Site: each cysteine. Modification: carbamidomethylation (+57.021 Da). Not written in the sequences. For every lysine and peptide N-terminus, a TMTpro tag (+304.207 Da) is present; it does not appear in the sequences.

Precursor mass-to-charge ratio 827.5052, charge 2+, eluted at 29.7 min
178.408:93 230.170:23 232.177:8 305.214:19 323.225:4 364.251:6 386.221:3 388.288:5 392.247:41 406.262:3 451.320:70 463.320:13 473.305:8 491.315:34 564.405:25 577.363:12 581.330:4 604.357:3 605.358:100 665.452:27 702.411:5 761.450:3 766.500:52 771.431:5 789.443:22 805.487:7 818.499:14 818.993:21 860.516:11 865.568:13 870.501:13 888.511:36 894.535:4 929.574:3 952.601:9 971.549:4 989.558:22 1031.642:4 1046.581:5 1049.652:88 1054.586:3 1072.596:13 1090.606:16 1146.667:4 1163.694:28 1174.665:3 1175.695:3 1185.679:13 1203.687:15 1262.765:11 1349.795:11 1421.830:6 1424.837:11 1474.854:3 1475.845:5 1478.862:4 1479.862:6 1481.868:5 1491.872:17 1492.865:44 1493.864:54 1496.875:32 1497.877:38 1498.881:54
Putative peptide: SVNPSVTTIK, probability 99%
Modified residues: only the fixed ones
Calculated mass: 1652.9958 Da
Precursor mass error: +0.0 ppm
Matched intensity: 63%
Taxon: Homo sapiens
Neutral mass: 1652.996 Da
Peptide ends: one end was not made by the enzyme
Stretches of unproven order: none
Fragment ions: whole tag (305.214), a1 (364.251), b1 (392.247), y1 (451.320), a2 (463.320), b2-H2O (473.305), b2 (491.315), y2 (564.405), a3 (577.363), b3 (605.358), y3 (665.452), b4 (702.411), a5 (761.450), y4 (766.500), b5-H2O (771.431), b5 (789.443), prec-H2O++ (818.499), prec-NH3++ (818.993), a6 (860.516), y5 (865.568), b6-H2O (870.501), b6 (888.511), y6 (952.601), b7-H2O (971.549), b7 (989.558), y7-H2O (1031.642), y7 (1049.652), b8-H2O (1072.596), b8 (1090.606), y8-NH3 (1146.667), y8 (1163.694), a9 (1175.695), b9-H2O (1185.679), b9 (1203.687), y9 (1262.765)

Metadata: Biological source: Homo sapiens. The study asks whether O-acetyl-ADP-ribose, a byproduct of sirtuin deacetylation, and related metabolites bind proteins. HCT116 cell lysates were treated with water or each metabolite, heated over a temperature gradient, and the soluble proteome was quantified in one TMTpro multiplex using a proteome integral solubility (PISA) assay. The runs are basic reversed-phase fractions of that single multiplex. The sample: strain: HCT116; material: cell lysate; extract: soluble fraction after 48-58 °C heat gradient; multiplexed treatments: water control, O-acetyl-ADP-ribose, ADP-ribose, nicotinamide, NAD, AMP (1 mM each). Cleavage enzyme: trypsin. Instrument: Orbitrap Fusion Lumos (fragmentation by HCD).